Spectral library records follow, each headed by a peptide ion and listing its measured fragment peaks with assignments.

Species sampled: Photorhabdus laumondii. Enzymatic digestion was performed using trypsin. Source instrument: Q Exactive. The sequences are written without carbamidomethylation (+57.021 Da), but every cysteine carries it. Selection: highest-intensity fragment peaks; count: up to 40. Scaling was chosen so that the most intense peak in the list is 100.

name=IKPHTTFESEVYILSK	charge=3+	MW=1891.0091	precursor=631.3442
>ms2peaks
  136.076,36 immonium Y
  147.113,28 y(1)
  166.061,15
  189.087,14 int(ES-CO)
  216.135,14 y(2)-H2O
  217.082,27 int(ES)
  234.145,72 y(2)
  235.120,100 int(PH)
  235.145,12 int(VY-CO)
  242.187,24 b(2)
  249.160,11 int(YI-CO)
  263.139,14 int(VY)
  277.154,13 int(YI)
  347.229,72 y(3)
  376.224,12 int(VYI)
  460.314,42 y(4)
  477.756,16 b(8)^2
  479.215,12 int(TTFE)
  576.789,12 b(10)-H2O^2
  584.284,11 int(PHTTF)
  585.793,13 b(10)^2
  623.378,99 y(5)
  695.312,13
  713.323,25 int(PHTTFE)
  722.447,69 y(6)
  768.393,13 y(13)-H2O^2
  777.398,14 y(13)^2
  782.358,12
  800.358,13
  816.918,30 y(14)-H2O^2
  825.924,39 y(14)^2
  851.493,27 y(7)
  929.400,15
  938.522,72 y(8)
  954.509,15 b(8)
  1005.498,12
  1067.566,23 y(9)
  1170.580,22 b(10)
  1214.625,11 y(10)
  1416.732,18 y(12)
//
Confidence: 0.99

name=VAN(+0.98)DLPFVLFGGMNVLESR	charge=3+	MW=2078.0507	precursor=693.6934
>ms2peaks
  143.118,12 a(2)
  170.093,10
  171.113,13 b(2)
  175.119,11 y(1)
  186.124,5
  205.098,6 int(FG)
  217.134,9 int(PF-CO)
  218.096,9 int(MN-CO)
  233.165,10 int(LF-CO)
  245.129,18 int(PF)
  246.091,12 int(MN)
  261.160,5 int(LF)
  262.119,7 int(FGG)
  262.151,25 y(2)
  344.197,23 int(PFV)
  391.194,18 y(3)
  457.284,11 int(LPFV)
  486.257,7 a(5)
  501.276,5
  504.278,39 y(4)
  514.248,10 b(5)
  603.348,14 y(5)
  611.306,6 b(6)
  627.278,5
  684.885,9
  687.334,8
  717.390,31 y(6)
  730.375,6 a(7)
  758.372,27 b(7)
  786.392,7
  848.428,11 y(7)
  857.441,28 b(8)
  871.458,5
  905.452,34 y(8)
  945.440,6 y(9)-NH3
  962.473,100 y(9)
  970.530,11 b(9)
  1092.522,5 y(10)-NH3
  1109.542,58 y(10)
  1222.626,21 y(11)
//
Confidence: 0.95

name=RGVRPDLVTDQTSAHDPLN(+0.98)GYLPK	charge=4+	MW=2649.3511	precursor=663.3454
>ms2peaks
  226.155,15 y(2)-H2O
  244.166,87 y(2)
  253.093,13 int(HD)
  341.194,27 b(6)^2
  357.250,7 y(3)
  518.264,6
  535.954,10
  536.278,21
  545.285,13 b(15)^3
  555.308,32 b(10)^2
  559.633,8
  577.336,10 y(5)
  577.798,7 y(10)^2
  578.285,8
  583.628,100 b(16)^3
  607.310,7
  615.980,9 b(17)^3
  619.337,9 b(11)^2
  653.674,17 b(18)^3
  659.094,8 precursor-NH3^4
  659.343,16 int(PLN(+0.98)GYL)
  692.016,17 b(19)^3
  692.356,34 y(6)
  701.691,9
  704.370,9 b(13)-H2O^2
  711.023,29 b(20)^3
  713.378,19 b(13)^2
  734.898,18
  740.390,7 b(14)-NH3^2
  748.895,48 b(14)^2
  750.384,8
  756.046,22
  765.378,40 b(21)^3
  793.740,8
  803.073,12 b(22)^3
  803.409,24 b(22)^3 M+1
  817.424,11 b(15)^2
  874.939,39 b(16)^2
  902.499,57 y(8)
  1017.527,16 y(9)
//
Confidence: 0.98

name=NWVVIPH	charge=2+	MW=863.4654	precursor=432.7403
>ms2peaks
  70.066,9 immonium P
  72.082,10 immonium V
  86.097,24 immonium L/I
  87.056,4 a(1)
  88.040,12
  104.053,2
  110.072,8 immonium H
  120.081,4
  130.065,14
  132.081,2
  142.061,8
  156.077,23 y(1)
  159.092,17 immonium W
  169.076,3
  170.060,3
  184.112,3
  187.087,3
  199.087,6
  199.144,5 int(VV)
  215.139,2
  217.137,2
  235.119,26 y(2)-H2O
  237.088,2
  239.081,4
  253.130,100 y(2)
  256.108,10
  258.161,3
  273.135,47 a(2)
  283.118,4 b(2)-H2O
  284.103,7 b(2)-NH3
  296.140,3
  301.130,11 b(2)
  366.214,7 y(3)
  367.206,5
  376.199,2
  400.198,5 b(3)
  415.713,4
  424.228,2 precursor-NH3^2
  465.282,6 y(4)
  564.351,6 y(5)
//
Confidence: 0.99

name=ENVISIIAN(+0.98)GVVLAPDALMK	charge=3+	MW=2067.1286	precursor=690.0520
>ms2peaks
  185.129,9 int(IA)
  185.165,15 int(VI-CO)
  201.124,13 int(IS)
  213.160,13 int(VI)
  226.083,16 b(2)-H2O
  244.093,42 b(2)
  272.125,12 int(N(+0.98)GV)
  278.154,10 y(2)
  284.124,19 int(APD)
  297.156,19
  314.208,10 int(ISI)
  315.167,13 a(3)
  325.151,24 b(3)-H2O
  337.681,15 y(6)^2
  343.162,38 b(3)
  397.208,18 int(LAPD)
  410.241,11
  438.234,12 b(4)-H2O
  456.244,14 b(4)
  462.275,17 y(4)
  468.244,12
  507.258,10
  525.267,30 b(5)-H2O
  543.277,9 b(5)
  620.341,11
  621.331,9
  638.351,30 b(6)-H2O
  656.359,20 b(6)
  674.355,100 y(6)
  745.392,80 y(7)
  751.439,10 b(7)-H2O
  752.431,8 b(7)-H2O M+1
  769.447,14 b(7)
  840.481,10 b(8)
  858.476,78 y(8)
  957.545,47 y(9)
  1012.532,15 b(10)
  1056.609,9 y(10)
  1228.665,9 y(12)
  1299.703,11 y(13)
//
Confidence: 0.95